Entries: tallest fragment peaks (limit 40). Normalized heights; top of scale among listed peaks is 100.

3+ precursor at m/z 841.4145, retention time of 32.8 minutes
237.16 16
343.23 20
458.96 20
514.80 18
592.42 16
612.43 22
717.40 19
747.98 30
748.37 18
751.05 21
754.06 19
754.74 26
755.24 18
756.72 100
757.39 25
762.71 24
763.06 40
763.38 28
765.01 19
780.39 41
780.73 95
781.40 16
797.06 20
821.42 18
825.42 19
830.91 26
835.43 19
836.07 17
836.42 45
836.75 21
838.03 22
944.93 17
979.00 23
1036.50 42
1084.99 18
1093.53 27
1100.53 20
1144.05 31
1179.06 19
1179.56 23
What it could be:
  KAKQLTQDDDTDAVEIAIDNTAF, 0.90
Modified residues: none; Chemical formula: C107H172N28O42; Precursor mass error: +1.3 ppm; Intensity explained: 26%; From protein: Syntaxin-3 (STX3, Q13277); Location: 9-31; Taxon: Homo sapiens; Observed mass: 2521.222 Da; Residues whose order the peaks leave open: K1-D9, D10-I18
Marked peaks: 237.16 = y2; 514.80 = b9^2; 763.06 = b21^3; 780.39 = b7-18; 835.43 = precursor-18^3; 979.00 = b18^2; 1036.50 = b19^2; 1093.53 = b20^2; 1144.05 = b21^2; 1179.56 = b22^2

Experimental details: The biological source of the sample is Homo sapiens. Recorded for this sample: material: neural retina; clinical group: healthy (no visual impairment). Proteins were proteolysed with chymotrypsin. Source instrument: timsTOF Pro 2. Fragment masses are of low resolution, good to about 0.5 m/z.